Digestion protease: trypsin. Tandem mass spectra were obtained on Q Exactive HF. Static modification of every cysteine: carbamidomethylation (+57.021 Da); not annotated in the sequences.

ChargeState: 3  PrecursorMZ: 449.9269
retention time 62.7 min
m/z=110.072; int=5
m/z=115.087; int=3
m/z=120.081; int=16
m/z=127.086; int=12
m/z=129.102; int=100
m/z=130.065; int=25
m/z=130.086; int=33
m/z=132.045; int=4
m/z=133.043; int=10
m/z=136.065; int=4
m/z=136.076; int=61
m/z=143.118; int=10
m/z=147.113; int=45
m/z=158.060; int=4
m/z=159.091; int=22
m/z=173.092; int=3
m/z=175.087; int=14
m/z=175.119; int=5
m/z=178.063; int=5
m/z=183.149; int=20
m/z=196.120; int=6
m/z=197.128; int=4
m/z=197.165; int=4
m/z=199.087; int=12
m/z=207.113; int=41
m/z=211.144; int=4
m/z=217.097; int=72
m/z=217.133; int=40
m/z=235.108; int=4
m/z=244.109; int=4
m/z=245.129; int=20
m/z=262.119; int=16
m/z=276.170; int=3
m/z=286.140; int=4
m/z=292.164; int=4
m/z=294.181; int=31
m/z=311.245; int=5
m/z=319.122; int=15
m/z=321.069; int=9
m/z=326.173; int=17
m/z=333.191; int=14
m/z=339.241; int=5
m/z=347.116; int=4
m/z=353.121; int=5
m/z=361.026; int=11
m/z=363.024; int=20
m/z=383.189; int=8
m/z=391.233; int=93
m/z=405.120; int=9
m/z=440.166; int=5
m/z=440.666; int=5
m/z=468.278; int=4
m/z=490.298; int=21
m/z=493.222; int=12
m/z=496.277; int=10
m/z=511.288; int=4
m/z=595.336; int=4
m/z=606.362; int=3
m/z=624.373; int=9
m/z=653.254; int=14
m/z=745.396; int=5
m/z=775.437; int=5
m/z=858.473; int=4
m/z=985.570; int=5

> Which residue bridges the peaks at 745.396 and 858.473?
Gap 113.077: leucine or isoleucine (L/I), residue mass 113.084.

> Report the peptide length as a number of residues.
The peptide has 12 residues.

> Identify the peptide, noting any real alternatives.
AYKPIDGLVPFK [high, 99%]

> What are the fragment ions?
120.081 immonium F, 129.102 y1-H2O+, 130.086 y1-NH3+, 136.076 immonium Y, 147.113 y1+, 183.149 internal-PI-CO, 196.120 y3++, 197.128 internal-VP, 207.113 a2+, 211.144 internal-PI, 217.097 b2-H2O+, 217.133 internal-PF-CO, 235.108 b2+, 245.129 internal-PF, 276.170 y2-H2O+, 286.140 internal-IDG, 292.164 internal-YK, 294.181 y2+, 326.173 internal-PID, 339.241 internal-KPI, 391.233 y3+, 490.298 y4+, 496.277 internal-PIDGL, 745.396 b7+, 775.437 y7+, 858.473 b8+, 985.570 y9+